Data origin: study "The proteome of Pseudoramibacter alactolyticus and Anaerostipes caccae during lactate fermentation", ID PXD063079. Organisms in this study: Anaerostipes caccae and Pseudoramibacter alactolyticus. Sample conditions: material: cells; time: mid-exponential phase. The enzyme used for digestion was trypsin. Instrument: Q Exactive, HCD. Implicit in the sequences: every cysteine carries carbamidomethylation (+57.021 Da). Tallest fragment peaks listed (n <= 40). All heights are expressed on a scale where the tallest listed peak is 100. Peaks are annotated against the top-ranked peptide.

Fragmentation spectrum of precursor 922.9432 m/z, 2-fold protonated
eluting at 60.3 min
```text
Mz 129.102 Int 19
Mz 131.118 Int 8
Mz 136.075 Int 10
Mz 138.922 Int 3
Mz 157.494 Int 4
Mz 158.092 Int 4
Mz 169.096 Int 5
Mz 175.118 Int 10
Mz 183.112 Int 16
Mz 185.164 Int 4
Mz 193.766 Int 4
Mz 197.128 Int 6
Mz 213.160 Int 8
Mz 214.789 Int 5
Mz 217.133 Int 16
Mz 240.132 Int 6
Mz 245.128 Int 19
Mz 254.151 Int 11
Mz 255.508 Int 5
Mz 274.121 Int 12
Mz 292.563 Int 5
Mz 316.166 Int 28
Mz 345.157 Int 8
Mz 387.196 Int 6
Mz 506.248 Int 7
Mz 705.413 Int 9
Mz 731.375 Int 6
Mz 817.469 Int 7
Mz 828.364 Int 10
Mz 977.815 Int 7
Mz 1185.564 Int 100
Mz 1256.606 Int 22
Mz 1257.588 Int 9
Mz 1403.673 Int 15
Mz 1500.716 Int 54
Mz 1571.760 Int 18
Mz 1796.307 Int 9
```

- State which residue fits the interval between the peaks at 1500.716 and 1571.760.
  Taking the difference yields 71.044, in agreement with alanine (A), residue mass 71.037.

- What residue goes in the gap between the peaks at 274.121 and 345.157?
  A gap of 71.036 fits alanine (A), residue mass 71.037.

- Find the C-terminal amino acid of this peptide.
  R = arginine.

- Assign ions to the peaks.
  y1+ 175.118
y6+ 828.364
y9+ 1185.564
y10+ 1256.606
y11+ 1403.673
y12+ 1500.716
y13+ 1571.760
b2+ 274.121
b3+ 345.157
y1-NH3+ 158.092
AP internal 169.096
PF-CO internal 217.133
PF internal 245.128
APF internal 316.166
Imm-Y 136.075

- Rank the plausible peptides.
  LCAPFAPFITEEMYR [0.99]

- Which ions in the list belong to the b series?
  b2 and b3.

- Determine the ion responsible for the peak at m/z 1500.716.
  You are looking at y12+ at m/z 1500.716, which corresponds to the last 12 residues (PFAPFITEEMYR), charge 1+.

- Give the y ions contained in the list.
  y1, y6, y9, y10, y11, y12 and y13.

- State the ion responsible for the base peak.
  m/z 1185.564, ion y9+, the last 9 residues (PFITEEMYR), charge 1+.